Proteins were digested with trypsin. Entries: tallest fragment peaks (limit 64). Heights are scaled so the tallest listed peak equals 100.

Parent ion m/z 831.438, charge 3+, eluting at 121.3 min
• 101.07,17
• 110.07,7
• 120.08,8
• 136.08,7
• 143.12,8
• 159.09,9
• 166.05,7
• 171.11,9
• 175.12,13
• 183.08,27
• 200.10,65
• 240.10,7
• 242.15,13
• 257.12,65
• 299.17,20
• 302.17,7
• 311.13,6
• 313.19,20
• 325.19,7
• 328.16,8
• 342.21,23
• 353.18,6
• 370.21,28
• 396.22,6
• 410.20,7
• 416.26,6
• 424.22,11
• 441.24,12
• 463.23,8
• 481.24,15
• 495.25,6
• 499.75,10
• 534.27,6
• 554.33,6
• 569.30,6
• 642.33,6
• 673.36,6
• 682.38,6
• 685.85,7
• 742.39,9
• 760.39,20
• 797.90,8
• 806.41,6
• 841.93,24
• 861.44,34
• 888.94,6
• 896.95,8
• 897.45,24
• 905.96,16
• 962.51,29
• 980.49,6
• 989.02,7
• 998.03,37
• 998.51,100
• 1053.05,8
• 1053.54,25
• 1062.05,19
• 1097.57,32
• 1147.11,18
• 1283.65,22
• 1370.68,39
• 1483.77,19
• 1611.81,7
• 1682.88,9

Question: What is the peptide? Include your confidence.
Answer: {"AQGLQALQAQLSWVHTSQEQLR": "almost certain, 99%"}

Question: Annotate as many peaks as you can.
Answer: y1+ at 175.12 | y3+ at 416.26 | y5+ at 673.36 | y6+ at 760.39 | y7+ at 861.44 | y8+ at 998.51 | y8++ at 499.75 | y9+ at 1097.57 | y10+ at 1283.65 | y10++ at 642.33 | y11+ at 1370.68 | y11++ at 685.85 | y12+ at 1483.77 | y12++ at 742.39 | y13+ at 1611.81 | y13++ at 806.41 | y14+ at 1682.88 | y14++ at 841.93 | y15++ at 905.96 | y16++ at 962.51 | y17++ at 998.03 | y18++ at 1062.05 | y20++ at 1147.11 | b2+ at 200.10 | b3+ at 257.12 | b4+ at 370.21 | b6+ at 569.30 | b7+ at 682.38 | y8-H2O+ at 980.49 | y13-NH3++ at 797.90 | y15-H2O++ at 896.95 | y15-NH3++ at 897.45 | y17-H2O++ at 989.02 | y18-H2O++ at 1053.05 | y18-NH3++ at 1053.54 | b2-NH3+ at 183.08 | b3-NH3+ at 240.10 | b4-NH3+ at 353.18 | b5-NH3+ at 481.24 | a4+ at 342.21 | GL-CO internal at 143.12 | GL internal at 171.11 | LQ internal at 242.15 | QGL internal at 299.17 | LQA internal at 313.19 | QAQ internal at 328.16 | QALQ internal at 441.24 | imm Q at 101.07 | imm H at 110.07 | imm W at 159.09

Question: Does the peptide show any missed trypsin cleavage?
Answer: There are none.

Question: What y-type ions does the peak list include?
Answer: y1, y3, y5, y6, y7, y8, y9, y10, y11, y12, y13, y14, y15, y16, y17, y18 and y20.

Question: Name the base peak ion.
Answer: m/z 998.51 is assigned as y8+, that is, the last 8 residues (HTSQEQLR), charge 1+.